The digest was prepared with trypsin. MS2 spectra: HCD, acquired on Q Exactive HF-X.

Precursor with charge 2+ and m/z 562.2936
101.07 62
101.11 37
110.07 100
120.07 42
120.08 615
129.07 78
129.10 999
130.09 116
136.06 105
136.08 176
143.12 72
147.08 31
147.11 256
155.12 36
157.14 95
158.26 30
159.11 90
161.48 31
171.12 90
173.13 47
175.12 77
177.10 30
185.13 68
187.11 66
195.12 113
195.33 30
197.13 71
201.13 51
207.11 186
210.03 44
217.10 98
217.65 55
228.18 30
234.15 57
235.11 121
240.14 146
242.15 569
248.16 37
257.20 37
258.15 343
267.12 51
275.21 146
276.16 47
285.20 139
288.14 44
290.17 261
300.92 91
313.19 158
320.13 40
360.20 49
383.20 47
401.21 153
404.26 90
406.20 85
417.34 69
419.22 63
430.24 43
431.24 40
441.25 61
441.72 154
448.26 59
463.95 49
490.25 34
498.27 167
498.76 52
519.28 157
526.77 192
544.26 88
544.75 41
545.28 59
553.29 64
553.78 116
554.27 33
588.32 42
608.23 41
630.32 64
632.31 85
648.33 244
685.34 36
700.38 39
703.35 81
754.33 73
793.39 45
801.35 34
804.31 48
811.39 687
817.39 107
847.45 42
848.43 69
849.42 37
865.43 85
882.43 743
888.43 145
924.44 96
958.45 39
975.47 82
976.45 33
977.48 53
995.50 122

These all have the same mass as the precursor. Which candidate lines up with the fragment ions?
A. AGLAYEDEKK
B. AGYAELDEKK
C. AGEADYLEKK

A. How many b and y ions match? 14 for A, 8 for B and 7 for C.

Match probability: 0.99
Matched peaks:
101.07 a2
101.11 immonium K
129.07 b2
129.10 y1-H2O
130.09 y1-NH3
136.08 immonium Y
147.11 y1
242.15 b3
257.20 y2-H2O
275.21 y2
285.20 a4
313.19 b4
404.26 y3
406.20 y6++
441.72 y7++
498.27 y8++
519.28 y4
526.77 y9++
553.29 prec-H2O++
553.78 prec-NH3++
630.32 y5-H2O
648.33 y5
793.39 y6-H2O
811.39 y6
882.43 y7
977.48 b9